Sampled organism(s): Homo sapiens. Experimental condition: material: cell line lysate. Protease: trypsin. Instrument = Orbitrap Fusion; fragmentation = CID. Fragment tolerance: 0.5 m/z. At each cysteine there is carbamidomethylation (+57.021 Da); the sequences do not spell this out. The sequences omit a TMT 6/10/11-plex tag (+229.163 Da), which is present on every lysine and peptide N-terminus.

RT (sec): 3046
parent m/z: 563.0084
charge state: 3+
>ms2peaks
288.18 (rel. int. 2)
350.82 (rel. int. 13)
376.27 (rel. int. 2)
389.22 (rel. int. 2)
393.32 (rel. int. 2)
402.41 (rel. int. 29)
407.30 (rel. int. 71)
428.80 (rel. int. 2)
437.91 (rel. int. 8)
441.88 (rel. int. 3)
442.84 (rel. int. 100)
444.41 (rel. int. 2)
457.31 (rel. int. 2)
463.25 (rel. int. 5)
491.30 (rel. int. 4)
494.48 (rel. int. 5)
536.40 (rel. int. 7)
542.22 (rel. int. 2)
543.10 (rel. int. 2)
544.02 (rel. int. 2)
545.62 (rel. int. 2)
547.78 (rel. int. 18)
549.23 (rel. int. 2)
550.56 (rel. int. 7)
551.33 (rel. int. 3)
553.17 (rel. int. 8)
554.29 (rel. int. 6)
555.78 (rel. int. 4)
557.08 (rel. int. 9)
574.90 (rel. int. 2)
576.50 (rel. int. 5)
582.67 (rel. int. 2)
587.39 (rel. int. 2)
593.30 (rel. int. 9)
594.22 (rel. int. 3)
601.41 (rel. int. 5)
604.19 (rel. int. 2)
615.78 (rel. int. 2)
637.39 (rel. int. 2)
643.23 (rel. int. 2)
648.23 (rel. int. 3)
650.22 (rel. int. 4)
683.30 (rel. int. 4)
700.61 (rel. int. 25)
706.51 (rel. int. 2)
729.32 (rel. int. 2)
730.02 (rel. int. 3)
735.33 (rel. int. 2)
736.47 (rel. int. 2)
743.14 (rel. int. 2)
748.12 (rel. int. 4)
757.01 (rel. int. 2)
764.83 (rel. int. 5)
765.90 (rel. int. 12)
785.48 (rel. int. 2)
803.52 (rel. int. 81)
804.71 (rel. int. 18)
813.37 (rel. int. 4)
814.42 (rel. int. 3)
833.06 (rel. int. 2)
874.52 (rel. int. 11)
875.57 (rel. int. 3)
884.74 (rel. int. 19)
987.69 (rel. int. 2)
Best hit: AASAAVLAPLGFTLR
Match confidence: 0.99
Modified residues: only the fixed ones; Chemical formula: C75[13C]4H132N19[15N]O20; Bond coverage: 8 of 14; Source protein: Dehydrodolichyl diphosphate synthase complex subunit NUS1 (NUS1, Q96E22); Precursor neutral mass: 1686.003 Da; Order not shown by the fragments: A1-A5, P9-L10, T13-L14
Fragment assignments:
m/z 350.82: b6++
m/z 389.22: y3+
m/z 402.41: y7++
m/z 407.30: b7++
m/z 437.91: y8++
m/z 442.84: b8++
m/z 494.48: y9++
m/z 536.40: y4+
m/z 547.78: b10++
m/z 557.08: parent-H2O+++
m/z 593.30: y5+
m/z 594.22: y5+ isotope
m/z 601.41: b5+
m/z 700.61: b13++ or b6+
m/z 757.01: b14++
m/z 803.52: y7+
m/z 804.71: y7+ isotope
m/z 874.52: y8+
m/z 875.57: y8+ isotope
m/z 884.74: b8+
m/z 987.69: y9+